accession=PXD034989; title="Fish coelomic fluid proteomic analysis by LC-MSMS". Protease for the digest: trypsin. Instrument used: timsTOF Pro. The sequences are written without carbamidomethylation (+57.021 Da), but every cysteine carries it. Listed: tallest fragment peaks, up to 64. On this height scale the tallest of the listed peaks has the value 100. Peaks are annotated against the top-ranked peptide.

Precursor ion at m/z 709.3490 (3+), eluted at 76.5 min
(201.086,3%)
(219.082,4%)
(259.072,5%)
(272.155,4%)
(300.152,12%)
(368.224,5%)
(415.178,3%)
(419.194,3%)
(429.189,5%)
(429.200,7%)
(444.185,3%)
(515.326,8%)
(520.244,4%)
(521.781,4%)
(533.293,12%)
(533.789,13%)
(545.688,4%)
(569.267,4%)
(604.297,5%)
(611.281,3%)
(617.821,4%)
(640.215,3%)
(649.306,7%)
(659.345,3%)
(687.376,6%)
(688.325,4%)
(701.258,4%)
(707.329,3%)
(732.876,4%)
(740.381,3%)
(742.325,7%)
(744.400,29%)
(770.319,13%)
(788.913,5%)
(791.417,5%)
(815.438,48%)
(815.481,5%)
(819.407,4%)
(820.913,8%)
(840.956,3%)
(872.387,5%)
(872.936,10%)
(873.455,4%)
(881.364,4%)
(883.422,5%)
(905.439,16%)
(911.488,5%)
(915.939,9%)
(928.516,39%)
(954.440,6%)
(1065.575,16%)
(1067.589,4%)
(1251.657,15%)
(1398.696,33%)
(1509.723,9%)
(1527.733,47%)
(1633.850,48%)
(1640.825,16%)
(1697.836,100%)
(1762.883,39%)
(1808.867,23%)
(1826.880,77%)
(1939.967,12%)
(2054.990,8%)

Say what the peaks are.
515.326 [y4], 687.376 [y6 +GD], 744.400 [y7 +G], 815.438 [y8 +A], 928.516 [y9 +L], 1065.575 [y10 +H], 533.293 [y10++], 1251.657 [y11 +W], 1398.696 [y12 +M(+15.99)], 1527.733 [y13 +E], 1640.825 [y14 +L], 820.913 [y14++], 1697.836 [y15 +G], 1826.880 [y16 +E], 1939.967 [y17 +I], 2054.990 [y18 +D], 300.152 [b3 +ADI], 429.200 [b4 +E], 911.488 [y9-NH3], 617.821 [y11-NH3++], 1509.723 [y13-H2O], 788.913 [y14-CH4SO++], 1633.850 [y15-CH4SO], 1762.883 [y16-CH4SO], 1808.867 [y16-H2O], 905.439 [y16-NH3++], 415.178 [DIEG internal]

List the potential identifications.
1. ADIEGLEM(+15.99)WHLAGGDLNIR (99%)

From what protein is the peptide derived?
asparaginase (lpp60, A0A1S3SNY5, Salmo salar), residues 551 to 569 (other genes whose proteins hold it: 1).

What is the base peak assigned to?
m/z 1697.836 is assigned as y15, that is, the last 15 residues (GLEMWHLAGGDLNIR), charge 1+.